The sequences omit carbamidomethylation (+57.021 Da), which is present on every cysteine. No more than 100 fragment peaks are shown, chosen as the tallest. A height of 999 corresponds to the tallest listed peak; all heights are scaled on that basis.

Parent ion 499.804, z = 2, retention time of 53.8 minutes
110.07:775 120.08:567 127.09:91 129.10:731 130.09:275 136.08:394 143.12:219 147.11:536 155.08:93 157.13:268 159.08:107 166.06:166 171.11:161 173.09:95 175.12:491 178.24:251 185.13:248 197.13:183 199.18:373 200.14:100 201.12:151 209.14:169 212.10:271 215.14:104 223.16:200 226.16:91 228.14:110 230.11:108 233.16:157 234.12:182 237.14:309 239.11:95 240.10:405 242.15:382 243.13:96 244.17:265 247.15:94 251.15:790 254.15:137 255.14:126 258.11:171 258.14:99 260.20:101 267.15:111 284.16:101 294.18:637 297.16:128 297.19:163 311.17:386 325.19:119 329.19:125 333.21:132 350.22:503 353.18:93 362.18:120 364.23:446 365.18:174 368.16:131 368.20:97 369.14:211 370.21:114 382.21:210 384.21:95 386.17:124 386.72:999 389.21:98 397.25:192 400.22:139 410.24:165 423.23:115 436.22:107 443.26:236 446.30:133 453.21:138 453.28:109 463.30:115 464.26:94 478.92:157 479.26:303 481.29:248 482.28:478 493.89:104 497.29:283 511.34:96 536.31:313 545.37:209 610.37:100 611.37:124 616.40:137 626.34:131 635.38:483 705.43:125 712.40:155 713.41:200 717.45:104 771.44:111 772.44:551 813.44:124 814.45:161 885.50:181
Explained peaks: 147.11 y1 +K; 294.18 y2 +F; 423.23 y3 +E; 536.31 y4 +L; 635.38 y5 +V; 772.44 y6 +H; 386.72 y6++; 443.26 y7++ +L; 364.23 b3 +LLH; 463.30 b4 +V; 705.43 b6 +LE; 129.10 y1-H2O; 130.09 y1-NH3; 199.18 a2; 479.26 internal HVLE; 110.07 imm. H; 120.08 imm. F
Proposed peptide: LLHVLEFK
Match confidence: 99%
Mods: none | Calculated monoisotopic mass: 997.5961 Da | Matched intensity: 34% | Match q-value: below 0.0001 | From protein: Glycosyl transferase, group 1 (Moth_0666, Q2RKP7) | Organism: Moorella thermoacetica | Observed mass: 997.593 Da | Order not shown by the fragments: none
Likely interfering peptide: IHVFIATSDIHLK, charge 3, m/z 498.62; its peaks: 251.15 b2; 260.20 y2; 350.22 b3; 397.25 y3; 497.29 b4; 610.37 b5; 712.40 y6

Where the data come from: Species of origin: Moorella thermoacetica ATCC 39073. The proteins underwent trypsin digestion. Spectra were acquired by HCD fragmentation; the instrument was Orbitrap Fusion Lumos.